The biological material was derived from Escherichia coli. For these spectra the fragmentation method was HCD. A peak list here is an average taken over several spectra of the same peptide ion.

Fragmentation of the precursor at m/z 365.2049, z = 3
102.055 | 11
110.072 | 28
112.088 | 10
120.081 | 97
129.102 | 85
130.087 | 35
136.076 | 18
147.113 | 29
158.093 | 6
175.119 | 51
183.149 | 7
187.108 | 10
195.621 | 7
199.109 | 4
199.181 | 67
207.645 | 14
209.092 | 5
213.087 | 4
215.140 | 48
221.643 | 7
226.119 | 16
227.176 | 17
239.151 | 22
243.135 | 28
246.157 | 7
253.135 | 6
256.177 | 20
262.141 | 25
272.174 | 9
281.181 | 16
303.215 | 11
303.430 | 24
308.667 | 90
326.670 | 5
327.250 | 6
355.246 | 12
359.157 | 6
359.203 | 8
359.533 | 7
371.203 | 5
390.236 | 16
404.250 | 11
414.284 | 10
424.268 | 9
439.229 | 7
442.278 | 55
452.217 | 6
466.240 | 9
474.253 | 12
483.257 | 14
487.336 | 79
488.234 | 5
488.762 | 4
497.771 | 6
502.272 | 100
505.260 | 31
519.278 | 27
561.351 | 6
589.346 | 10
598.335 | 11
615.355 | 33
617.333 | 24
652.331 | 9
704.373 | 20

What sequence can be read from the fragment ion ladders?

In neutral form, the 3+ precursor at m/z 365.2049 has a mass of 1092.593 Da.

Take water plus a proton (19.018) as the start and read the y series from the C-terminus:
y1 147.113: +128.095 = K
y2 262.141: +115.028 = D
y3 390.236: +128.095 = K
y4 505.260: +115.024 = D
y5 652.331: +147.071 = F
MH+ - last y ion: 441.27 = a gap, left open

Here is the b series, read from the N-terminus and starting from a proton (1.007):
b2 256.177: +255.170 = a gap that fits R + V (order open)
b3 355.246: +99.069 = V
b4 442.278: +87.032 = S
b5 589.346: +147.068 = F
b6 704.373: +115.027 = D
Interval from the last b ion to the full peptide (MH+ less H2O): 371.22 = a gap, left open

Result: [gap 255.170]VSFDKDK, incomplete where a mass is shown.

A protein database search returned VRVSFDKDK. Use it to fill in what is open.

255.170: VR, 255.170 by calculation
Peptide mass: 1092.593 Da (calculated).

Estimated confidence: 99%
Assigned peaks: 112.088 -> immonium R-NH3 | 120.081 -> b2-NH3++ | 129.102 -> y1-H2O | 130.087 -> y1-NH3 | 147.113 -> y1 | 187.108 -> y3-NH3++ | 195.621 -> y3++ | 221.643 -> b4++ | 239.151 -> b2-NH3 | 253.135 -> y4++ | 256.177 -> b2 | 262.141 -> y2 | 326.670 -> y5++ | 327.250 -> a3 | 355.246 -> b3 | 359.157 -> int. DKD | 359.203 -> precursor-H2O+++ | 359.533 -> precursor-NH3+++ | 390.236 -> y3 | 414.284 -> a4 | 424.268 -> b4-H2O | 442.278 -> b4 | 474.253 -> b8++ | 488.234 -> y4-NH3 | 488.762 -> y8-H2O++ | 497.771 -> y8++ | 505.260 -> y4 | 561.351 -> a5 | 589.346 -> b5 | 652.331 -> y5 | 704.373 -> b6